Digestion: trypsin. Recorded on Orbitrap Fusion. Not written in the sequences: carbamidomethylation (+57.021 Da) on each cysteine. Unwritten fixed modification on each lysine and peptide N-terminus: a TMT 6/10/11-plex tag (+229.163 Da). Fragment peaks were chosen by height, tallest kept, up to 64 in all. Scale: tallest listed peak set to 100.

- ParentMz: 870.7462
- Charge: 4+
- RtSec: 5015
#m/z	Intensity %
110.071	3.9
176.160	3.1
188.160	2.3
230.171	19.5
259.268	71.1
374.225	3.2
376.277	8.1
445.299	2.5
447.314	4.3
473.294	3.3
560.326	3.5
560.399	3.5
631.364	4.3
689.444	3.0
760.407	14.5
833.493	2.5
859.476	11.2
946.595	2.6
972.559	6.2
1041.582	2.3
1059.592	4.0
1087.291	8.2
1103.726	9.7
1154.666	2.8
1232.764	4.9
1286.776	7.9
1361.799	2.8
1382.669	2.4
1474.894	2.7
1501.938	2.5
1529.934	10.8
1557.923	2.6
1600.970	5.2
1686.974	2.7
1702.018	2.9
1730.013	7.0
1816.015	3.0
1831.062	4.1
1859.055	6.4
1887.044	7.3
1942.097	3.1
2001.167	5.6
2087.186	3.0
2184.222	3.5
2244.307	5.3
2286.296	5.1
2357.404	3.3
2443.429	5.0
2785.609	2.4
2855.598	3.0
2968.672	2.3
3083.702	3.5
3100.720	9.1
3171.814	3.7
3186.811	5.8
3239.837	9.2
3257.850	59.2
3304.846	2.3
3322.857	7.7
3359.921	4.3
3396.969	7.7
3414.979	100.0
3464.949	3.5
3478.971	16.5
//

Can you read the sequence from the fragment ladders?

The precursor at m/z 870.7462, charge 4+, has a neutral mass of 3478.956 Da.

For the y series, read from the C-terminus and start from water plus a proton (19.018):
y1 376.277: +357.259 = K(+229.16)
y2 447.314: +71.037 = A
y3 560.399: +113.085 = L/I
y4 689.444: +129.045 = E
y6 1103.726: +414.282 = possibly G + K(+229.16) (order not shown)
y7 1232.764: +129.038 = E
y8 1361.799: +129.035 = E
y9 1474.894: +113.095 = L/I
MH+ exceeds the last y ion by 2005.07, corresponding to residues left unassigned

Reading the b ions from the N-terminus, with a proton (1.007) as the start:
b2 374.225: +373.218 = possibly G + S, after taking off the terminal +229.16 (order not shown)
b3 473.294: +99.069 = V
b4 560.326: +87.032 = S
b5 631.364: +71.038 = A
b6 760.407: +129.043 = E
b7 859.476: +99.069 = V
b8 972.559: +113.083 = L/I
b9 1059.592: +87.033 = S
b11 1529.934: +470.342 = possibly K(+229.16) + L/I (order not shown)
b12 1600.970: +71.036 = A
b13 1730.013: +129.043 = E
b14 1859.055: +129.042 = E

The complement of y 1474.894 lies 147.02 from b 1859.055: M(+15.99)

These steps get as far as <gap 373.218>VSAEVLS<gap 470.342>AEEM[+15.9949]LEE<gap 414.282>ELAK, leaving the gaps open. L is written for L/I.

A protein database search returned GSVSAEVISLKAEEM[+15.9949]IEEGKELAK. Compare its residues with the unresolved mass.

373.218 Da is [+229.1629]-GS, whose residues add up to 373.216.
470.342 Da is LK[+229.1629], whose residues add up to 470.342.
414.282 Da is GK[+229.1629], whose residues add up to 414.279.
Peptide mass: 3478.962 Da (calculated).

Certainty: 0.99
Matched peaks: 230.171 whole tag, 374.225 b2, 376.277 y1, 445.299 a3, 447.314 y2, 473.294 b3, 560.326 b4, 560.399 y3, 631.364 b5, 689.444 y4, 760.407 b6, 859.476 b7, 972.559 b8, 1041.582 b9-18, 1059.592 b9, 1103.726 y6, 1154.666 y14^2+, 1232.764 y7, 1361.799 y8, 1474.894 y9, 1501.938 a11, 1529.934 b11, 1557.923 y10-64, 1600.970 b12, 1686.974 y11-64, 1702.018 a13, 1730.013 b13, 1816.015 y12-64, 1831.062 a14, 1859.055 b14, 1887.044 y13-64, 1942.097 b15-64, 2184.222 b17-64, 2244.307 y14-64, 2357.404 y15-64, 2785.609 y19-64